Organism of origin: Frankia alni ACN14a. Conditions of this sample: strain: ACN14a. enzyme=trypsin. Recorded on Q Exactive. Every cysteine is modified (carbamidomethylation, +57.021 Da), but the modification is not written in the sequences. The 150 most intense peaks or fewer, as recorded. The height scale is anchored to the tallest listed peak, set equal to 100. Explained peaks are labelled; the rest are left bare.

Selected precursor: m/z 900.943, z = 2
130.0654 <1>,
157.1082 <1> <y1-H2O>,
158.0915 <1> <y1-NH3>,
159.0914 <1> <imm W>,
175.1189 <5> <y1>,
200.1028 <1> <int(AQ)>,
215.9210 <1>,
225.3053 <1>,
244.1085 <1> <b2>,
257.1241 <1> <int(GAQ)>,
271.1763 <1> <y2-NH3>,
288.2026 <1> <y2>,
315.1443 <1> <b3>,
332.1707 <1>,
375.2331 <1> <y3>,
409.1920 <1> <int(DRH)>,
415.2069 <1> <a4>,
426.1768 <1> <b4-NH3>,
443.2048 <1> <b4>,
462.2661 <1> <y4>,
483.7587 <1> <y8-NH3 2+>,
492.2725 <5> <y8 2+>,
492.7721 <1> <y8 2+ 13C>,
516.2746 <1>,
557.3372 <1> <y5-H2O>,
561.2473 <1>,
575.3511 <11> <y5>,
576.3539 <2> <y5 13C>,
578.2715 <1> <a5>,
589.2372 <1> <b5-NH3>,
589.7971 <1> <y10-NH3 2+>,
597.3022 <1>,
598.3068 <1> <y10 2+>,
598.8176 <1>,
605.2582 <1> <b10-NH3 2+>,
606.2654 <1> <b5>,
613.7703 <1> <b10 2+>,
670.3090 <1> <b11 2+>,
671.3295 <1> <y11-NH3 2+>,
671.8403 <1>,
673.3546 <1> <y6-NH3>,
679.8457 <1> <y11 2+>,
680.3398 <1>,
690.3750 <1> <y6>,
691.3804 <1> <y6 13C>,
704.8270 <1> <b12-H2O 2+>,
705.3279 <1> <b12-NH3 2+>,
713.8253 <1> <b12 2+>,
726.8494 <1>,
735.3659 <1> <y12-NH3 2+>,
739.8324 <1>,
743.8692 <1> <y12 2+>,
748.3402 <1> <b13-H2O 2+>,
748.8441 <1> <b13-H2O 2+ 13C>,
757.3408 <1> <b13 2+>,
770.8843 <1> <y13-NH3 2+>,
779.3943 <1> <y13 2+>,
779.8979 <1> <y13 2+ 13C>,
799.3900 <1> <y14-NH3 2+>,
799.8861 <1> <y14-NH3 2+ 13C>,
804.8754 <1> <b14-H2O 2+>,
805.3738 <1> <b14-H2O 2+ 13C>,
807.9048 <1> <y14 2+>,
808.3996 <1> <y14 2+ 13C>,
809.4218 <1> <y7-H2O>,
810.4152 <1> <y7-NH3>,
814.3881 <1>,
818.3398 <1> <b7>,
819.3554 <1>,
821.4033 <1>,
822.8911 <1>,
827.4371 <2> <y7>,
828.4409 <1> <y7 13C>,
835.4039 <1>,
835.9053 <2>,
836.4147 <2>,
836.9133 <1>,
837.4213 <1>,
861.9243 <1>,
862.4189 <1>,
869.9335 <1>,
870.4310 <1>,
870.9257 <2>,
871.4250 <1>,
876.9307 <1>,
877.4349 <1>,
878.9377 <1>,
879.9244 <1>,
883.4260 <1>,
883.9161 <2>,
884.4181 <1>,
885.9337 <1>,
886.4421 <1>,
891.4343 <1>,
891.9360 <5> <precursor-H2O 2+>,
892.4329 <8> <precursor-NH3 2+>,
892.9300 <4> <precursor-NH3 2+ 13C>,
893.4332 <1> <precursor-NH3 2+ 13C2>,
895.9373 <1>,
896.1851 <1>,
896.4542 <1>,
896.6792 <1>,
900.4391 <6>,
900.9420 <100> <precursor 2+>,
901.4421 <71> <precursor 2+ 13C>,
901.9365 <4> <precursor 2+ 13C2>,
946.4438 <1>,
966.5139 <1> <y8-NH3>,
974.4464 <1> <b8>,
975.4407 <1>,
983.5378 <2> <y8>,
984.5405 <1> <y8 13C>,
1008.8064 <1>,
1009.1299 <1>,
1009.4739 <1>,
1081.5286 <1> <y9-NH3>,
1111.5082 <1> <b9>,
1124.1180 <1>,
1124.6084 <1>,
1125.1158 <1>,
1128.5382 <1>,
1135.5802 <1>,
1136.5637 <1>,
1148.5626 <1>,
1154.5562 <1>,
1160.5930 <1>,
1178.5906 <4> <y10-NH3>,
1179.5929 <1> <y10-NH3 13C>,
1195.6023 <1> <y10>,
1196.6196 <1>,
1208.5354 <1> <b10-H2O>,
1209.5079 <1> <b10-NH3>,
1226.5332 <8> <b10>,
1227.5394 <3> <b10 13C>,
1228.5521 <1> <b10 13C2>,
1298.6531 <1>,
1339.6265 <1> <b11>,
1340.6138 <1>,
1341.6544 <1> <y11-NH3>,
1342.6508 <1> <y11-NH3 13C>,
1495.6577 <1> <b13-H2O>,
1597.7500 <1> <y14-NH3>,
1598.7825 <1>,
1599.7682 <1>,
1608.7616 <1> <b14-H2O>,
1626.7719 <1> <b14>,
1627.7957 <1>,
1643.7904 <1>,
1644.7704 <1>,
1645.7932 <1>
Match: WGAQYPDRHDLSSLR
How sure: confident, 99%
Molecular formula: C79H117N25O24
Theoretical neutral mass: 1799.8703 Da
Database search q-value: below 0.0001
Source protein: Acetate--CoA ligase (acs, Q0RDF8)
Residues: 409-423
Protein's organism: Frankia alni
Observed mass: 1799.871 Da
Order not shown by the fragments: P6-D7